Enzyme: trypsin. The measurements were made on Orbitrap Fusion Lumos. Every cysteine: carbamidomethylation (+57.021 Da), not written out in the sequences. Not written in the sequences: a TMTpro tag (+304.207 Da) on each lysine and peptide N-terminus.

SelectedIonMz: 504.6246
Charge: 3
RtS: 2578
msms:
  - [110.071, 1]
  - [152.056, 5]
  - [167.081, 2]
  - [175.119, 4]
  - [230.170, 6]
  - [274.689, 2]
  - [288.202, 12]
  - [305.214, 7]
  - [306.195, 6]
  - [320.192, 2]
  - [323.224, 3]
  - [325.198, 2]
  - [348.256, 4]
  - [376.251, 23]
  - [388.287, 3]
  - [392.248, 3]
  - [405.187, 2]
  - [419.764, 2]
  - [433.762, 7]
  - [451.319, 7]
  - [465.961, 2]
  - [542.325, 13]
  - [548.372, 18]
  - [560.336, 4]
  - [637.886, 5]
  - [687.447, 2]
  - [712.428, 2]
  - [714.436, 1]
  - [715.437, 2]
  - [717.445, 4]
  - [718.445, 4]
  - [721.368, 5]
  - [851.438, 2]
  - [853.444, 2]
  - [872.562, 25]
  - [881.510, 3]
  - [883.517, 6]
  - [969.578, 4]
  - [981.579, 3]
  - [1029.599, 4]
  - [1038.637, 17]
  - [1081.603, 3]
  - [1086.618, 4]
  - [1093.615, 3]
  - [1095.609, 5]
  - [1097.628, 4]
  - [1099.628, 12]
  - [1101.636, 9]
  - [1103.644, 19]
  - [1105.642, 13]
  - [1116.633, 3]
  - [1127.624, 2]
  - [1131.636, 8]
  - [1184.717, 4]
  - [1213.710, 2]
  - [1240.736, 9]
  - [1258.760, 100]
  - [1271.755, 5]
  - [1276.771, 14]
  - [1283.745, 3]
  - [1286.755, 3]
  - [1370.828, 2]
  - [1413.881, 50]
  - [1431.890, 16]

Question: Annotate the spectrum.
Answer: 451.319 -> y1 +K, 548.372 -> y2 +P, 274.689 -> y2²⁺, 872.562 -> y5 +PAR, 376.251 -> b1 +A, 687.447 -> y3-NH3, 1038.637 -> y7-H3PO4, 542.325 -> b3-H3PO4, 433.762 -> b6-H3PO4²⁺, 348.256 -> a1, 325.198 -> internal PAR, 305.214 -> tag ion

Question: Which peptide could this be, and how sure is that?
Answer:
1) APS[Phospho]PARPK 99%